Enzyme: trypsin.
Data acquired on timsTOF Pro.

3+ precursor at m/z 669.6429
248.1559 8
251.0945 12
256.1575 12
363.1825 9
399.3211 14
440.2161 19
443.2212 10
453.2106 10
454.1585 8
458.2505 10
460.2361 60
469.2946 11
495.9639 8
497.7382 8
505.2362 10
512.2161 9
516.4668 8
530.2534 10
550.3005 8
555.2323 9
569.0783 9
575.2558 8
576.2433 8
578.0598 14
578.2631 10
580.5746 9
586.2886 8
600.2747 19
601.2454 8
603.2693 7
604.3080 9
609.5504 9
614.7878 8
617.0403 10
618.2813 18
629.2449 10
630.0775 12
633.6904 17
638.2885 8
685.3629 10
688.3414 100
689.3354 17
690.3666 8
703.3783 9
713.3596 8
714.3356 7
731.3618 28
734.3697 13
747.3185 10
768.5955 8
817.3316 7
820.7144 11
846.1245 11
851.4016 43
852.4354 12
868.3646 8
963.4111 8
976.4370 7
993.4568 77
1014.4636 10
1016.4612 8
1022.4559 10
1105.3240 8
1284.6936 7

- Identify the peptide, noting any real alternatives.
  1. FPSQGTIFDYYIDPDTK: 99%

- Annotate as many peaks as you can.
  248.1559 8 y2
251.0945 12 ?
256.1575 12 ?
363.1825 9 y3
399.3211 14 ?
440.2161 19 ?
443.2212 10 ?
453.2106 10 ?
454.1585 8 ?
458.2505 10 ?
460.2361 60 y4
469.2946 11 ?
495.9639 8 ?
497.7382 8 ?
505.2362 10 ?
512.2161 9 ?
516.4668 8 ?
530.2534 10 ?
550.3005 8 ?
555.2323 9 ?
569.0783 9 ?
575.2558 8 y5
576.2433 8 ?
578.0598 14 ?
578.2631 10 ?
580.5746 9 ?
586.2886 8 ?
600.2747 19 b6-H2O
601.2454 8 b6-NH3
603.2693 7 ?
604.3080 9 ?
609.5504 9 ?
614.7878 8 ?
617.0403 10 ?
618.2813 18 b6
629.2449 10 ?
630.0775 12 ?
633.6904 17 ?
638.2885 8 ?
685.3629 10 ?
688.3414 100 y6
689.3354 17 ?
690.3666 8 ?
703.3783 9 ?
713.3596 8 b7-H2O
714.3356 7 b7-NH3
731.3618 28 b7
734.3697 13 ?
747.3185 10 ?
768.5955 8 ?
817.3316 7 ?
820.7144 11 ?
846.1245 11 ?
851.4016 43 y7
852.4354 12 ?
868.3646 8 ?
963.4111 8 ?
976.4370 7 b9-NH3
993.4568 77 b9
1014.4636 10 y8
1016.4612 8 ?
1022.4559 10 ?
1105.3240 8 ?
1284.6936 7 ?

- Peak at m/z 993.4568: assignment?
  m/z 993.4568 is labelled b9, which refers to the first 9 residues (FPSQGTIFD), charge 1+.

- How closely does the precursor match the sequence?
  The deviation from the calculated m/z of 669.6509 is -12.0 ppm.